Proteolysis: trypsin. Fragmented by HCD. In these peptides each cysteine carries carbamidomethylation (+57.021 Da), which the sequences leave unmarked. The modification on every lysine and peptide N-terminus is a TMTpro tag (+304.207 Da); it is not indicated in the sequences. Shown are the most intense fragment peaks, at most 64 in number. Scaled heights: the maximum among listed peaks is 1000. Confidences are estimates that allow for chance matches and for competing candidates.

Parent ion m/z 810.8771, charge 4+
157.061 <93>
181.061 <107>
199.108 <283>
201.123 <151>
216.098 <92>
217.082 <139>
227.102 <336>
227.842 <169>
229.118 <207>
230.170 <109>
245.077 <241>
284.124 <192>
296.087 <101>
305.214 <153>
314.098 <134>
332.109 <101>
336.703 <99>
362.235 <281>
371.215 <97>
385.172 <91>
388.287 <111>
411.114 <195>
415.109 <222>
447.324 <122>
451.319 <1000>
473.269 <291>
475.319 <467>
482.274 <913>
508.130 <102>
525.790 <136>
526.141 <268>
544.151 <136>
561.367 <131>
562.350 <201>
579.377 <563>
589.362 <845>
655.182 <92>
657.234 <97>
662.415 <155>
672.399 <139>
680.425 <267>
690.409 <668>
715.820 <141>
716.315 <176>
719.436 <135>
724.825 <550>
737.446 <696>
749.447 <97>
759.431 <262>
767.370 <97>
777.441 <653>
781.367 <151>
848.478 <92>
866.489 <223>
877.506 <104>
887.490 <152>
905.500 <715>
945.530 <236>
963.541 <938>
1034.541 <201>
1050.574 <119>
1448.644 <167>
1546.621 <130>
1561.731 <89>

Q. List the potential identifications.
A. GLNTSQES(+79.97)DDDILDESSSPEGTQK - 99%

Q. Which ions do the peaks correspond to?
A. 199.108 int. PE-CO, 201.123 int. DI-CO, 216.098 int. NT, 217.082 int. ES, 227.102 int. PE, 229.118 int. DI, 245.077 int. DE, 284.124 int. PEG, 305.214 intact tag, 314.098 int. DES-H2O, 332.109 int. DES, 362.235 b1+, 385.172 int. PEGT, 447.324 a2+, 451.319 y1+, 473.269 y6-H2O++, 475.319 b2+, 482.274 y6++, 525.790 y7++, 561.367 a3+, 562.350 y2-NH3+, 579.377 y2+, 589.362 b3+, 662.415 y3-H2O+, 672.399 b4-H2O+, 680.425 y3+, 690.409 b4+, 719.436 y4-H2O+, 737.446 y4+, 749.447 a5+, 759.431 b5-H2O+, 777.441 b5+, 848.478 y5-H2O+, 866.489 y5+, 877.506 a6+, 887.490 b6-H2O+, 905.500 b6+, 945.530 y6-H2O+, 963.541 y6+, 1034.541 b7+, 1050.574 y7+, 1448.644 b11-H3PO4+, 1546.621 b11+, 1561.731 b12-H3PO4+

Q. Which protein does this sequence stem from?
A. Rho guanine nucleotide exchange factor 16 (ARHGEF16, Q5VV41), residues 223 to 246.

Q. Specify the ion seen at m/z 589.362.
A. The signal at m/z 589.362 is annotated b3+: the first 3 residues (GLN), charge 1+.